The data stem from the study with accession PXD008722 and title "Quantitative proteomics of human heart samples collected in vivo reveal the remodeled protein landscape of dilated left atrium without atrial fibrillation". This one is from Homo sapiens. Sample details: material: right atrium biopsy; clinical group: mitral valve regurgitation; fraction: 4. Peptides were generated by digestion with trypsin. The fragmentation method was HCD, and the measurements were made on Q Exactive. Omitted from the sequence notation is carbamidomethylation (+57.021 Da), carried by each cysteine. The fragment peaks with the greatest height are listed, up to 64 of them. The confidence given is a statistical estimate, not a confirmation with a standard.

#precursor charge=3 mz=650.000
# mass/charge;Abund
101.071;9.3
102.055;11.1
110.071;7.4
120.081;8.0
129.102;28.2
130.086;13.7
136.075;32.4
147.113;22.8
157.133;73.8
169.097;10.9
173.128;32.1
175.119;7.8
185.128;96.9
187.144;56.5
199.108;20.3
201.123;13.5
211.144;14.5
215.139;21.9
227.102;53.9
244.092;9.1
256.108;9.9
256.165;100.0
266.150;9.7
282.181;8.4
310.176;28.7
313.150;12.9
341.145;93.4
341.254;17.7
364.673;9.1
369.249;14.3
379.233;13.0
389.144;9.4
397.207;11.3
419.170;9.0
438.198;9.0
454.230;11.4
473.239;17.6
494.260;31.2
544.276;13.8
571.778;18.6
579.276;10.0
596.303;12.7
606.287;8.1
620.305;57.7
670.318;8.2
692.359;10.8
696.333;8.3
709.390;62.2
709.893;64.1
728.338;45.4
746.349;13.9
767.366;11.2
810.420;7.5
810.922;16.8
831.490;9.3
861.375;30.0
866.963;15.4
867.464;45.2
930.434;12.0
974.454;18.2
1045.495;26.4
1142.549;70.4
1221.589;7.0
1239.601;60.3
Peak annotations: 102.055 -> imm E, 129.102 -> y1-H2O, 130.086 -> y1-NH3, 136.075 -> imm Y, 147.113 -> y1, 157.133 -> a2, 169.097 -> PA internal, 185.128 -> b2, 199.108 -> PE-CO internal, 211.144 -> LP internal, 227.102 -> PE internal, 244.092 -> EN internal, 256.165 -> b3, 266.150 -> PPA internal, 282.181 -> ALP internal, 310.176 -> y2, 341.145 -> PEN internal, 341.254 -> a4, 369.249 -> b4, 379.233 -> PPAI internal, 389.144 -> DW(+15.99)A internal, 397.207 -> PAID internal, 438.198 -> PENP internal, 454.230 -> LPEN internal, 473.239 -> y3, 494.260 -> PPAID internal, 544.276 -> y4, 571.778 -> y9^2+, 606.287 -> PENPPA internal, 620.305 -> y10^2+, 670.318 -> PAIDW(+15.99)A internal, 692.359 -> b7-NH3, 696.333 -> PPAIDW(+15.99) internal, 709.390 -> b7, 746.349 -> y5, 861.375 -> y6, 974.454 -> y7, 1045.495 -> y8, 1142.549 -> y9, 1221.589 -> y10-H2O, 1239.601 -> y10
Peptide candidates:
1) LAALPENPPAIDW(+15.99)AYYK: 90%
Matched intensity: 72% | Cleavages seen: 13 of 16 | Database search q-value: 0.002 | Source protein: ATP synthase peripheral stalk subunit d, mitochondrial (ATP5PD, O75947) | Position in protein: 42-58 | Residues whose order the peaks leave open: L1-A2, P5-N7